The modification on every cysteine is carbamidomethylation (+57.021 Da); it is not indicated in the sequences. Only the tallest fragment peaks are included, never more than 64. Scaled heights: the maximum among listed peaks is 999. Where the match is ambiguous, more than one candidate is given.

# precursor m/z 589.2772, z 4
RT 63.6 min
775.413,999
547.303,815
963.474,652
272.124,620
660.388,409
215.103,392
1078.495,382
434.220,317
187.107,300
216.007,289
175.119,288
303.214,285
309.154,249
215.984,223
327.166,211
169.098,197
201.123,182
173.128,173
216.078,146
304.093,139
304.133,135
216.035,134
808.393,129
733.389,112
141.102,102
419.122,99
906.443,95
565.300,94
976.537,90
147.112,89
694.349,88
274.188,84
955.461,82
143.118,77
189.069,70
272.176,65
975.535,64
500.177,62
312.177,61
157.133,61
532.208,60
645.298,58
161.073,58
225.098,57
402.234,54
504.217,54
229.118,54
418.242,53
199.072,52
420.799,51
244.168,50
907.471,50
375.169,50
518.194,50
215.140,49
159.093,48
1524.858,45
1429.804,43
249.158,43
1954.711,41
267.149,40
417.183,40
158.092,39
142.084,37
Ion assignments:
175.119 → y1 +R
303.214 → y2 +K
418.242 → y3 +D
694.349 → y5 +EF
808.393 → y6 +N
955.461 → y7 +F
187.107 → b2 +VS
158.092 → y1-17
547.303 → y4-18
169.098 → b2-18
Call: VSHYIHDLSSEMFNEFDKR
Posterior probability: 0.90
Elemental formula: C104H152N28O33S
Precursor mass error: -0.0 ppm
Bonds covered: 7 of 18
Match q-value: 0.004

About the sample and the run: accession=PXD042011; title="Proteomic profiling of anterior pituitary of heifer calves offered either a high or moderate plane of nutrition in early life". The sample is from Bos taurus. The sample: material: anterior pituitary; time: 21 weeks of age. The proteins were cleaved with trypsin. Precursors were fragmented using HCD; instrument: Q Exactive HF.